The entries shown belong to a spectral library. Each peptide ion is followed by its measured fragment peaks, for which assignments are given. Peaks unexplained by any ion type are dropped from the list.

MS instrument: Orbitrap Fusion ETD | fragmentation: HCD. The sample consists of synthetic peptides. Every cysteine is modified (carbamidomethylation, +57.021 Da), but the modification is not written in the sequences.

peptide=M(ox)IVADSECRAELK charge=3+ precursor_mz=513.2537
102.055:37 (imm E);
129.103:250 (y1-H2O);
130.087:172 (y1-NH3);
143.119:81 (int VA-CO);
147.114:304 (y1);
171.113:67 (int VA);
187.072:37 (int AD);
197.130:43 (b2-CH4SO);
233.133:951 (a2);
242.188:51 (y2-H2O);
260.198:392 (y2);
261.129:198 (b2);
296.198:68 (b3-CH4SO);
360.197:130 (b3);
388.710:110 (y6++);
491.920:476 (precursor-CH4SO+++);
496.748:428 (y8++);
507.581:58 (precursor-NH3+++);
517.223:45 (int ECRA);
545.253:33 (y9-H2O++);
554.262:289 (y9++);
580.774:49 (y10-H2O++);
581.267:39 (y10-NH3++);
589.780:844 (y10++);
630.304:52 (y11-H2O++);
639.315:999 (y11++);
695.856:115 (y12++);
776.411:91 (y6);
905.455:48 (y7);
992.490:95 (y8);
1107.517:127 (y9);
1178.558:101 (y10)
Conf.: high, 99%

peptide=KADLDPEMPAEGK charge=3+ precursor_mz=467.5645
102.056:284 (imm E);
104.054:350 (imm M);
129.103:834 (y1-H2O);
130.087:142 (y1-NH3);
147.114:245 (y1);
204.135:318 (y2);
251.138:340 (y5++);
298.143:192 (b3-NH3);
315.169:212 (b3);
333.178:176 (y3);
404.215:180 (y4);
428.255:92 (b4);
501.267:999 (y5);
502.263:175 (y5 M+1);
525.270:136 (b5-H2O);
543.280:702 (b5);
632.314:287 (y6);
769.377:633 (b7)
Conf.: high, 99%

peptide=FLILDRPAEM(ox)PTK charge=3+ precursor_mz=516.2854
120.082:885 (imm F);
129.103:90 (y1-H2O);
130.087:44 (y1-NH3);
147.114:102 (y1);
171.114:36 (int PT-CO);
199.109:27 (int PT);
199.182:114 (int LI-CO);
227.177:40 (int LI);
233.166:849 (a2);
248.161:28 (y2);
261.161:320 (b2);
327.204:26 (y3-H2O);
345.215:187 (y3);
374.246:18 (b3);
428.252:66 (y4-CH4SO);
441.250:74 (y8-CH4SO++);
473.248:101 (y8++);
492.253:46 (y4);
498.307:35 (int ILDR);
498.762:49 (y9-CH4SO++);
530.760:101 (y9++);
555.305:240 (y10-CH4SO++);
578.301:27 (y10-H2O++);
587.304:468 (y10++);
611.847:747 (y11-CH4SO++);
634.843:60 (y11-H2O++);
643.846:999 (y11++);
668.390:119 (y12-CH4SO++);
700.389:208 (y12++);
725.387:35 (y7-CH4SO);
789.386:46 (y7);
1060.519:20 (y9)
Conf.: high, 99%

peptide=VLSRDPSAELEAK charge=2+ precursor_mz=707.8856
102.056:123 (imm E);
129.103:377 (y1-H2O);
130.087:167 (y1-NH3);
147.114:348 (y1);
185.166:136 (a2);
200.141:127 (y2-H2O);
201.089:71 (int AE);
201.125:55 (y2-NH3);
213.161:82 (b2);
215.140:25 (int EL-CO);
218.151:693 (y2);
243.136:89 (int EL);
329.183:169 (y3-H2O);
347.195:161 (y3);
442.271:27 (y4-H2O);
456.296:34 (b4);
460.277:155 (y4);
469.244:33 (b9-H2O++);
478.250:219 (b9++);
534.793:79 (b10++);
571.322:415 (b5);
589.330:59 (y5);
599.316:70 (b11++);
658.349:22 (y12++);
698.880:111 (precursor-H2O++);
699.365:86 (precursor-NH3++);
755.408:31 (b7);
798.453:52 (a8);
826.449:208 (b8);
844.449:225 (y8);
927.489:100 (a9);
955.491:999 (b9);
1040.594:98 (a10);
1068.575:319 (b10);
1098.545:25 (y10-NH3);
1169.626:221 (a11);
1197.619:730 (b11);
1240.656:102 (a12);
1268.660:255 (b12)
Conf.: high, 99%

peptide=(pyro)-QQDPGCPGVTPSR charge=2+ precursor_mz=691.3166
101.071:21 (imm Q);
133.044:23 (imm C(cam));
155.082:25 (int PG);
175.120:88 (y1);
213.089:26 (int DP);
240.099:50 (b2);
315.113:195 (int PGC);
355.202:24 (int PGVT);
359.206:227 (y3);
452.182:79 (b4);
460.253:311 (y4);
481.207:25 (a5);
509.200:135 (b5);
514.258:69 (y10++);
514.753:20 (y10++ M+1);
616.351:45 (y6);
713.398:999 (y7);
873.426:54 (y8);
930.453:59 (y9);
1027.505:72 (y10)
Conf.: high, 99%